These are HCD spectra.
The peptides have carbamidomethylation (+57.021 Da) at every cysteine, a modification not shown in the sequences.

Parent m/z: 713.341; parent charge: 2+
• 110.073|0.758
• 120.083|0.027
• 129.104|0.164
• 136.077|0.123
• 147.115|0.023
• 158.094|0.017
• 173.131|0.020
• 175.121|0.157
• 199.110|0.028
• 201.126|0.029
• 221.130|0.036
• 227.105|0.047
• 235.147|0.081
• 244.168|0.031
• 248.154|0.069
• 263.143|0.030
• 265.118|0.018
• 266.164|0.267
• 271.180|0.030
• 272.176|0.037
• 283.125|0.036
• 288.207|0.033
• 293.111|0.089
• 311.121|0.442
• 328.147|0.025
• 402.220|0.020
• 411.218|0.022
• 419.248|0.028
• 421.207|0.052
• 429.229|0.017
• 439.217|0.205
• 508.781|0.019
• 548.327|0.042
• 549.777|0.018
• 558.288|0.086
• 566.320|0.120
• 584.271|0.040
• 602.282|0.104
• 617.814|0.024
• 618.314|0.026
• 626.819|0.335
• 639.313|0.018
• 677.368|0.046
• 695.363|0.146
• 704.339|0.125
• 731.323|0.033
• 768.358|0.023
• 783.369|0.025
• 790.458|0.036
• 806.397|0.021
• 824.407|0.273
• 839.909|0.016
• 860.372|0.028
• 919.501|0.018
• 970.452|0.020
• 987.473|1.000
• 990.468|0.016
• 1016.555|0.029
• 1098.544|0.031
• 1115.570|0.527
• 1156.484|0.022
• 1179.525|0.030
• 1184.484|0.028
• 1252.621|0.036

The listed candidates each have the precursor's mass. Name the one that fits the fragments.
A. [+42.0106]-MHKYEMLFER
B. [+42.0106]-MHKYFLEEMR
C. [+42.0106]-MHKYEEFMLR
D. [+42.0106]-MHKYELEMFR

Selected: C, [+42.0106]-MHKYEEFMLR.

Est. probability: 99%
Peak identities:
  175.121 y1+
  288.207 y2+
  419.248 y3+
  566.320 y4+
  695.363 y5+
  824.407 y6+
  987.473 y7+
  1115.570 y8+
  558.288 y8++
  1252.621 y9+
  626.819 y9++
  311.121 b2+
  439.217 b3+
  602.282 b4+
  731.323 b5+
  860.372 b6+
  158.094 y1-NH3+
  271.180 y2-NH3+
  402.220 y3-NH3+
  806.397 y6-H2O+
  970.452 y7-NH3+
  1098.544 y8-NH3+
  549.777 y8-NH3++
  617.814 y9-H2O++
  293.111 b2-H2O+
  421.207 b3-H2O+
  584.271 b4-H2O+
  283.125 a2+
  411.218 a3+
  704.339 p-H2O++
  266.164 internal HK
  429.229 internal HKY
  110.073 immonium H
  120.083 immonium F
  136.077 immonium Y
  618.314 y9-H2O++ 13C